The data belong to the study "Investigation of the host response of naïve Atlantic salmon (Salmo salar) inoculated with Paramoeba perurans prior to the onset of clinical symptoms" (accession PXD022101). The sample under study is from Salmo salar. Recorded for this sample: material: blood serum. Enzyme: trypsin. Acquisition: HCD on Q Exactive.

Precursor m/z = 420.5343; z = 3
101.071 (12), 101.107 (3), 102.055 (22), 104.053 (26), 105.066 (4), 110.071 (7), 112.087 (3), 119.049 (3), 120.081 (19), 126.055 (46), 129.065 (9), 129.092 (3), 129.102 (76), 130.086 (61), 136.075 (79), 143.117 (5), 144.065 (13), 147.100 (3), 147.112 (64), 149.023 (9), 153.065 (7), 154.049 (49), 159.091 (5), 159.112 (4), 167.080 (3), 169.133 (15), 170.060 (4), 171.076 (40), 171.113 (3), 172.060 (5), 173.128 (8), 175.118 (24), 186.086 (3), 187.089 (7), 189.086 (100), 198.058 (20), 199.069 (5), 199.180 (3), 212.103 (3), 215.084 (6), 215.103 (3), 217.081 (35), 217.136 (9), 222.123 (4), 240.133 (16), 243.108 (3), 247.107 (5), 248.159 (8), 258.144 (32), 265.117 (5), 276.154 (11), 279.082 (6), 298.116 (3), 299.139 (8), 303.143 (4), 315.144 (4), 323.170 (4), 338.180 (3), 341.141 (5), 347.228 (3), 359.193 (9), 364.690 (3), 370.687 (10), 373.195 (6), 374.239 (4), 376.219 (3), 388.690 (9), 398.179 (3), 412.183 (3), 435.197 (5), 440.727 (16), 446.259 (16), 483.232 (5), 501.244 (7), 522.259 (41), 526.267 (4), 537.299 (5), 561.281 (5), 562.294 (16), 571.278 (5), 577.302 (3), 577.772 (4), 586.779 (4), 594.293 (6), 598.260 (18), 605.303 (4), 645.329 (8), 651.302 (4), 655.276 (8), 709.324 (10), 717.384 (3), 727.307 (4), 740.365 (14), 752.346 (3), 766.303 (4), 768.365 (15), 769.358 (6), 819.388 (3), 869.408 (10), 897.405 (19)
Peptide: SEYYRDGIEK
Assignment confidence: 0.99
Share of listed intensity explained: 49%
Measured neutral mass: 1258.581 Da
Peak assignments: {"189.086": "a2", "136.075": "imm. Y", "129.102": "y1-H2O", "147.112": "y1", "130.086": "y1-NH3", "522.259": "y8^2", "217.081": "b2", "258.144": "y2-H2O", "102.055": "imm. E", "598.260": "internal YYRD", "446.259": "y4", "440.727": "y7^2", "276.154": "y2", "359.193": "y6^2", "561.281": "y5", "435.197": "internal YRD", "199.069": "b2-H2O", "483.232": "internal YYR", "586.779": "y9^2", "577.772": "y9-H2O^2", "112.087": "imm. R-NH3", "717.384": "y6", "101.107": "imm. K"}